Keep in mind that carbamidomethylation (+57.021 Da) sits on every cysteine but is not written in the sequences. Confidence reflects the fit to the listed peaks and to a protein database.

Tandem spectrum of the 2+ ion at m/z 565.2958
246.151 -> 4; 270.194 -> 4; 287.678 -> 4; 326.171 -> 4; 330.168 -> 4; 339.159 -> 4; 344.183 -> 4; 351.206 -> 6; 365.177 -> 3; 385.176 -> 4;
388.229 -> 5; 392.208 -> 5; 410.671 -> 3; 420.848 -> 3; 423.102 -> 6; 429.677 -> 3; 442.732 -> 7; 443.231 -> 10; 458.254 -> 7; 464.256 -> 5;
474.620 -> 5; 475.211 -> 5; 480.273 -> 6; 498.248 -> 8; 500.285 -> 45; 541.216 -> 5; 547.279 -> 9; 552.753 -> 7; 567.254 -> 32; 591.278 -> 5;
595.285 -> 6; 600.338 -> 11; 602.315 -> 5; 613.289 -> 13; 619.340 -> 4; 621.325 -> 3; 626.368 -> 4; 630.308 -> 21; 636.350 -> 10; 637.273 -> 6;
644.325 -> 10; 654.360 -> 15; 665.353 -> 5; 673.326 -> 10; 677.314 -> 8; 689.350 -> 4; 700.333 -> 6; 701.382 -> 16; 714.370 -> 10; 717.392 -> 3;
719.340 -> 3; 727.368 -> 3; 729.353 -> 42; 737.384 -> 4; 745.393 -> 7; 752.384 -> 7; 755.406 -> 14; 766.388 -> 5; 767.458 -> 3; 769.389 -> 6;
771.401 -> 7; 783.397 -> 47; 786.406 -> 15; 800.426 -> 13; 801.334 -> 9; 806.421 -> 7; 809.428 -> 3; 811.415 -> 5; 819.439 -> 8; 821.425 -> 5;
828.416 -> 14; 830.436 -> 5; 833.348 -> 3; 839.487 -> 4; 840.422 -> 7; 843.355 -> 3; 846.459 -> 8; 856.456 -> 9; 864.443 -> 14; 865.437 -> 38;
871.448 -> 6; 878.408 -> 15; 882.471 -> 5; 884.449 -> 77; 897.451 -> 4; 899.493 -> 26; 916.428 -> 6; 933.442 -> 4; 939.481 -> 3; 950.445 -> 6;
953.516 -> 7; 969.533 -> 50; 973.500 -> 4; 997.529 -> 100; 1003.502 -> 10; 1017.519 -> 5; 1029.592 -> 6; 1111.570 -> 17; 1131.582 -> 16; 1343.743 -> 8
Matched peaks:
* 630.308 = y6
* 786.406 = y7
* 899.493 = y8
* 344.183 = b3
* 500.285 = b4
* 654.360 = b6
* 783.397 = b7
* 392.208 = b7++
* 884.449 = b8
* 442.732 = b8++
* 997.529 = b9
* 330.168 = y3-NH3
* 613.289 = y6-NH3
* 769.389 = y7-NH3
* 882.471 = y8-NH3
* 326.171 = b3-H2O
* 636.350 = b6-H2O
* 766.388 = b7-NH3
* 626.368 = a6
* 755.406 = a7
* 856.456 = a8
* 969.533 = a9
Best candidate: TELRPGETLN (99%)
Modifications: none; Elemental formula: C47H80N14O18; Precursor error: -0.4 ppm; Species: Homo sapiens

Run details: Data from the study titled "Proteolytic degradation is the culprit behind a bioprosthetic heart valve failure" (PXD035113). The sample material stems from Homo sapiens. Leaflet tissue homogenised in T-PER with protease inhibitors, acetone precipitation, urea, DTT/iodoacetamide, trypsin digestion, C18 ZipTip desalting; nanoUHPLC C18 (Bruker Fifteen column), timsTOF Pro DDA-PASEF, positive mode. Digested with trypsin.